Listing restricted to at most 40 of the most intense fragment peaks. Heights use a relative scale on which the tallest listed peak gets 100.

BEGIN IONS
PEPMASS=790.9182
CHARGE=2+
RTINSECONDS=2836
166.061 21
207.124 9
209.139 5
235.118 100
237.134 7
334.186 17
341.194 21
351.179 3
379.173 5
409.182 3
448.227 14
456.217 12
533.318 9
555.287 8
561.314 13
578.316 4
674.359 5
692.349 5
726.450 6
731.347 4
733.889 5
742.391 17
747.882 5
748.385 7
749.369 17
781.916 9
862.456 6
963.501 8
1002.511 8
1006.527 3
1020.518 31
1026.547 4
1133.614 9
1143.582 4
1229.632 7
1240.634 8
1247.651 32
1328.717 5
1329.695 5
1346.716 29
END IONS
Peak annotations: {"235.118": "b(2)", "1247.651": "y(12)", "1020.518": "y(10)", "1346.716": "y(13)", "341.194": "y(3)", "749.369": "y(7)", "334.186": "b(3)", "742.391": "y(14)^2", "448.227": "b(4)", "561.314": "b(5)", "456.217": "y(4)", "781.916": "precursor-18^2", "1133.614": "y(11)", "533.318": "a(5)", "207.124": "a(2)", "1240.634": "b(12)", "555.287": "y(5)", "963.501": "y(9)", "1002.511": "y(10)-18", "237.134": "int HV", "1229.632": "y(12)-18", "862.456": "y(8)", "692.349": "y(6)", "733.889": "y(14)-17^2", "1328.717": "y(13)-18", "209.139": "int HV-28", "1329.695": "y(13)-17", "731.347": "y(7)-18", "1026.547": "b(10)", "409.182": "int GHVD", "351.179": "int HVN"}
Match: PHVNIGTIGHVDHGK
Confidence: 0.99
Mods: none; Calculated mass: 1579.8219 Da; Precursor mass error: -0.0 ppm; Source protein: Elongation factor Tu (tuf, Q6MJ00); Location: 11-25; Precursor neutral mass: 1579.822 Da; Residues the ladder does not order: H13-K15

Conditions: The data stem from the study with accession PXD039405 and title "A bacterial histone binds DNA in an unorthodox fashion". The protease used was trypsin. The method of fragmentation was HCD.